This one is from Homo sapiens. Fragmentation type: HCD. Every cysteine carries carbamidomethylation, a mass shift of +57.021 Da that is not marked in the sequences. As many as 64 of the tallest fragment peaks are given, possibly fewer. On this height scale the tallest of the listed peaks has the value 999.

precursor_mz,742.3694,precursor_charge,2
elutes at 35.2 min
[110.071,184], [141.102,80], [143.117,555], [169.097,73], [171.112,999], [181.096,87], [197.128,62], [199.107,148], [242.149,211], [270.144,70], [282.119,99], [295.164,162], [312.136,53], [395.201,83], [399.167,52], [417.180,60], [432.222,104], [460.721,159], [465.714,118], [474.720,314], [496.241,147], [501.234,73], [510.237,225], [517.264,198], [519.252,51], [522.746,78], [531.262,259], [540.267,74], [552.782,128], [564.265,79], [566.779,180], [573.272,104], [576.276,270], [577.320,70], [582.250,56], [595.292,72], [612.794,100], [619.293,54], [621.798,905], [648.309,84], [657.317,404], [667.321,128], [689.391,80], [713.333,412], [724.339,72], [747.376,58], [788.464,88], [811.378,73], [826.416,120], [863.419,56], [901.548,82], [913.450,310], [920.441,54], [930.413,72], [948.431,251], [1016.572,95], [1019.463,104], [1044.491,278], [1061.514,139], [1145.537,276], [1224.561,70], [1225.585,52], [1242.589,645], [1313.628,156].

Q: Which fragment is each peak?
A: b2 (171.112); y11(2+) (621.798); y11 (1242.589); a2 (143.117); y6 (713.333); y12(2+) (657.317); y8 (913.450); y9 (1044.491); y10 (1145.537); y5 (576.276); b3 (242.149); H immonium (110.071); y2 (295.164); y12 (1313.628); internal-PT (199.107); internal-PTMSLH (667.321); y7 (826.416); y3 (432.222); y10(2+) (573.272); y11-H2O(2+) (612.794); internal-HGS (282.119); internal-PT-H2O (181.096); y12-H2O(2+) (648.309); internal-SLHG (395.201); internal-AP-CO (141.102); y10-H2O(2+) (564.265); y9(2+) (522.746); internal-AP (169.097); b12(2+) (595.292); internal-APT (270.144); internal-PTMS (417.180); y4 (519.252)

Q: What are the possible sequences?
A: {"AVAPTMSLHGSHLY": "99%"}

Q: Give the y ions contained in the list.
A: y2, y3, y4, y5, y6, y7, y8, y9, y10, y11 and y12.